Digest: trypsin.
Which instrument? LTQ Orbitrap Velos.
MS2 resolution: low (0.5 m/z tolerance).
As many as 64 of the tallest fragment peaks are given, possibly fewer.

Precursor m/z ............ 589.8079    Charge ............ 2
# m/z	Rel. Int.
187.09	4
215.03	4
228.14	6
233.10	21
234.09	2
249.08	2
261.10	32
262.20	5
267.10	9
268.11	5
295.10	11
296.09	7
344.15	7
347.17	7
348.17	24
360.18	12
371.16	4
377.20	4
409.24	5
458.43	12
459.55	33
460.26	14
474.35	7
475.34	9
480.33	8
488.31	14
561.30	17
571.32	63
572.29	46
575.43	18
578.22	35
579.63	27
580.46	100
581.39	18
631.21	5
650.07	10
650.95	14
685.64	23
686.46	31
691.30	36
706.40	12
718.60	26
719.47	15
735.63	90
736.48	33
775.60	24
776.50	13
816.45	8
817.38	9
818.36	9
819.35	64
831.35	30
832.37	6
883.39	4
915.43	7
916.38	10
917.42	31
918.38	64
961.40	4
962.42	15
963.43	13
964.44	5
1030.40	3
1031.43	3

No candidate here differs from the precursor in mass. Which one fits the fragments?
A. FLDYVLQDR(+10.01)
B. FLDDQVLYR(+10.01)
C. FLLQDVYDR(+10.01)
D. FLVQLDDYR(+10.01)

Result: D, FLVQLDDYR(+10.01).

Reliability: very high, 99%
Assignments:
233.10 a2
261.10 b2
348.17 y2
360.18 b3
459.55 y7^2+
488.31 b4
578.22 y4
580.46 prec-H2O^2+
691.30 y5
819.35 y6
831.35 b7
832.37 b7 iso1
918.38 y7
1031.43 y8